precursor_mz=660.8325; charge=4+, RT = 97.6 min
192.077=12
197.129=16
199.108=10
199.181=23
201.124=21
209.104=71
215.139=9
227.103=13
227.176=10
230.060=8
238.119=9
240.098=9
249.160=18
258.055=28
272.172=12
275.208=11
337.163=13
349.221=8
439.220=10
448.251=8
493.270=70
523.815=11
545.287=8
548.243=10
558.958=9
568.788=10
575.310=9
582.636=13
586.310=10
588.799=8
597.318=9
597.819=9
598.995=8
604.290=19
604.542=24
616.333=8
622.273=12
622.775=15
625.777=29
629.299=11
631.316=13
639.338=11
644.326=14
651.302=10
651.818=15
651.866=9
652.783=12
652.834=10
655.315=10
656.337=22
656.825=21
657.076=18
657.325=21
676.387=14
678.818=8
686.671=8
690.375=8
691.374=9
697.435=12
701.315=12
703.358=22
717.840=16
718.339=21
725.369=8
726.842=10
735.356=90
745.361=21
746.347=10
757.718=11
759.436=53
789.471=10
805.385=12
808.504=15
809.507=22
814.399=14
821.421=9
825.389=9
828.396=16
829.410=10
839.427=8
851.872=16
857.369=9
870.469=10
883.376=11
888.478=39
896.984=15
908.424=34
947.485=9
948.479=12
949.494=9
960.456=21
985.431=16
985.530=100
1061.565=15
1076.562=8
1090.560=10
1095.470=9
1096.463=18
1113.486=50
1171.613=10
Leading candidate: LLHNSKDANLSEM[Oxidation]WPEGAQDIKK (prob. 90%)
PTMs: oxidation on M13 | Formula: C114H182N32O38S | Theoretical neutral mass: 2639.3014 Da | Precursor error: -0.2 ppm | Intensity explained: 33% | Bonds covered: 7 of 22 | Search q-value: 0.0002 | Precursor neutral mass: 2639.301 Da | Order not shown by the fragments: H3-S11, E12-M13, G17-I21
Fragment matches: 275.208 = y2+ | 759.436 = y7+ | 888.478 = y8+ | 985.530 = y9+ | 493.270 = y9++ | 1171.613 = y10+ | 586.310 = y10++ | 805.385 = y21+++ | 604.290 = y21++++ | 227.176 = b2+ | 597.318 = b11++ | 735.356 = b13++ | 828.396 = b14++ | 870.469 = y8-H2O+ | 545.287 = b10-NH3++ | 588.799 = b11-NH3++ | 652.834 = b12-H2O++ | 726.842 = b13-NH3++ | 199.181 = a2+ | 597.819 = b11++ iso1 | 604.542 = y21++++ iso1

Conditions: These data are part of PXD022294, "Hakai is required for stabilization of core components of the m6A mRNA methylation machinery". The analysed material came from Drosophila melanogaster. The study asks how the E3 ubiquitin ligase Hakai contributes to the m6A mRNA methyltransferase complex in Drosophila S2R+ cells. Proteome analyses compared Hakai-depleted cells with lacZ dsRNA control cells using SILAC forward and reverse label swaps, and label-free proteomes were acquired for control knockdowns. Recorded for this sample: strain: S2R+; material: cells; genotype: control knockdown (lacZ dsRNA). Enzyme used for proteolysis: trypsin. Instrument and fragmentation method: Q Exactive Plus, HCD.